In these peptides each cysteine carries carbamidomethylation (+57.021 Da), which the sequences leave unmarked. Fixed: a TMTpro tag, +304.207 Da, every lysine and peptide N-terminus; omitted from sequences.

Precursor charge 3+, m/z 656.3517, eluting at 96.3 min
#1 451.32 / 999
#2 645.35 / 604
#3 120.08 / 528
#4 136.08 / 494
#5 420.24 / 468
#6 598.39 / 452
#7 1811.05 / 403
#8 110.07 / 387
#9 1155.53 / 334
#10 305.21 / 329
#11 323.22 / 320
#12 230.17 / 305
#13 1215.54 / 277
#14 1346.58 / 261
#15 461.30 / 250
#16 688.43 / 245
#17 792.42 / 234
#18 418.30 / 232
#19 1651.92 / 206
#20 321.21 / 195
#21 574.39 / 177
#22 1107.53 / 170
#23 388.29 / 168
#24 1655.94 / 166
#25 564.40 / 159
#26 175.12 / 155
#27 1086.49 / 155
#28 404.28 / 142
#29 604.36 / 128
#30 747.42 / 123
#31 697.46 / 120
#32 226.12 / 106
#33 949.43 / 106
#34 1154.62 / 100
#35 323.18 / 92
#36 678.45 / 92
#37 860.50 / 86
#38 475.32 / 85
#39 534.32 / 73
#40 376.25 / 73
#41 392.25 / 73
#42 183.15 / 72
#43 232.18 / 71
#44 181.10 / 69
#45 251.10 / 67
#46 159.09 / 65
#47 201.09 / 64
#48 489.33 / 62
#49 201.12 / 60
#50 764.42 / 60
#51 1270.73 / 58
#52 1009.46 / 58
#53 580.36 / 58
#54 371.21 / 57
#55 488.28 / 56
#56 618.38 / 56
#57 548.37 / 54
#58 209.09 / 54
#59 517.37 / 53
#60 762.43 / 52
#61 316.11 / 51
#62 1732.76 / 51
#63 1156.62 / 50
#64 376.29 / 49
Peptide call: DPQFAEDYVFK, 99%
Mods: only the fixed ones; Precursor mass error: -0.0 ppm; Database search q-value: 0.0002; Organism: Mus musculus; Neutral mass: 1966.033 Da
Ion assignments:
  120.08 Imm-F
  136.08 Imm-Y
  305.21 intact tag
  316.11 int. AED
  392.25 a1
  420.24 b1
  451.32 y1
  488.28 y5^2
  598.39 y2
  645.35 b3
  697.46 y3
  764.42 a4
  792.42 b4
  1107.53 b7

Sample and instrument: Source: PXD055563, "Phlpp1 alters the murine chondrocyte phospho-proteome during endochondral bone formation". Organism of origin: Mus musculus. Conditions of this sample: material: chondrocytes; extract: total protein (unenriched); fraction: 11. Proteolytic enzyme: trypsin. Instrument: Orbitrap Fusion Lumos.